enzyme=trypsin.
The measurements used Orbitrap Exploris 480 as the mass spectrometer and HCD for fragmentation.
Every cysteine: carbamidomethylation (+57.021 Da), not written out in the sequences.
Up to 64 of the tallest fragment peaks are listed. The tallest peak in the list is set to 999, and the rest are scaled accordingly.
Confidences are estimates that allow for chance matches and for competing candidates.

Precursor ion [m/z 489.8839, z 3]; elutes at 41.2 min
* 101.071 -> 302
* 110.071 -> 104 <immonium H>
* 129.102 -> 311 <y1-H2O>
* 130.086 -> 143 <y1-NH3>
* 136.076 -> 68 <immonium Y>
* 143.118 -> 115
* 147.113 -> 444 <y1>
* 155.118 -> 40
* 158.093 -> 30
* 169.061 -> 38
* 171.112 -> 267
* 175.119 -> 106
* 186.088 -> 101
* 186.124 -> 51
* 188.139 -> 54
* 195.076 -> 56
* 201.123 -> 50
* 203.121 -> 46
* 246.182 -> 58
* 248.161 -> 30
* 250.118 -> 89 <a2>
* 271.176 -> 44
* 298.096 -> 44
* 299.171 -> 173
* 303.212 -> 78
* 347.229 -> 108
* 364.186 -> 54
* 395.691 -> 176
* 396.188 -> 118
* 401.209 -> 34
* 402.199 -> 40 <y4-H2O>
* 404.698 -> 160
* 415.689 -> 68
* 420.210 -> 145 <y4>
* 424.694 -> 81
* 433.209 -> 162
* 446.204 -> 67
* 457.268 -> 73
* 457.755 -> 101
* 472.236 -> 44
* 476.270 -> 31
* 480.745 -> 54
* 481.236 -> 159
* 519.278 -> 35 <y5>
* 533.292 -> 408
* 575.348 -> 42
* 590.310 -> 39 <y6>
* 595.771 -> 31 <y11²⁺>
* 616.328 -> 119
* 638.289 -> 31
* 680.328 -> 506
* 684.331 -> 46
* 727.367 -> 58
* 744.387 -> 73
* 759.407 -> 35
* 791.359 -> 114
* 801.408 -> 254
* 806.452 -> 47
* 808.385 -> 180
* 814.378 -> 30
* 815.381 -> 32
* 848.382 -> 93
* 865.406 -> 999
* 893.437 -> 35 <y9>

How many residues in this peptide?
13 residues.

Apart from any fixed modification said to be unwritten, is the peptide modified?
Yes. Mods: oxidation on M7.

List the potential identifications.
NYCHVGM[Oxidation]AVGTDK - firm, 99%
Probably co-isolated: LGQM[Oxidation]GETVK [z=2] - 171.112 b2, 246.182 y2, 299.171 b3, 347.229 y3, 446.204 b4, 476.270 y4, 533.292 y5, 680.328 y6, 808.385 y7, 865.406 y8